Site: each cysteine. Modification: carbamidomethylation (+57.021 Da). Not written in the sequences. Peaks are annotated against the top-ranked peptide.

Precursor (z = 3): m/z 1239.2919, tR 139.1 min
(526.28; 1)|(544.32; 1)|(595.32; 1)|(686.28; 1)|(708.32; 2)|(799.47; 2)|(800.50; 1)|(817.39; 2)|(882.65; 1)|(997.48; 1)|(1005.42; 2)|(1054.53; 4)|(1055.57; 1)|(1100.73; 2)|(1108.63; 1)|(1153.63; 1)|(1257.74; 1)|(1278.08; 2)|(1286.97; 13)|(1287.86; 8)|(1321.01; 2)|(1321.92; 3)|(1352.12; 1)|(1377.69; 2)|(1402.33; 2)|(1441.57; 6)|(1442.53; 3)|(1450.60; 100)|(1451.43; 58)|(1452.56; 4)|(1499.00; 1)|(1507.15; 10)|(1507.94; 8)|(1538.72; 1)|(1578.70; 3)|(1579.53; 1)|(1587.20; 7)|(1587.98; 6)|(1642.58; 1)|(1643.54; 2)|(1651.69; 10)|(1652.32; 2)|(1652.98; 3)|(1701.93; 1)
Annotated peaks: 817.39 = b7 | 1054.53 = y10 | 1055.57 = y10 isotope | 1286.97 = y24²⁺ | 1450.60 = y27²⁺ | 1507.15 = y28²⁺ | 1587.20 = y29²⁺ | 1651.69 = y16 or y30²⁺
Best match: SVEVECLPTEIPEFFTADISNLAVGDALHVSDIK (0.90)
PTMs: only the fixed ones
Formula: C165H259N39O56S
Bond coverage: 5 of 33
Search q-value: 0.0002
Protein's organism: Bdellovibrio bacteriovorus
Order not fixed by the main ion series: S1-E5, P8-E10, I11-V24, G25-K34

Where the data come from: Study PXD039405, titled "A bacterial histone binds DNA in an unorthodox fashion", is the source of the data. The sample: organism: Bdellovibrio bacteriovorus; material: cells; extract: sucrose gradient top fraction (soluble cytosolic proteins); method: LTQ Orbitrap Velos, CID, 120 min stepped gradient. Digestion enzyme: trypsin. Peptides were fragmented with CID. The fragment scans are low resolution (about ±0.5 m/z).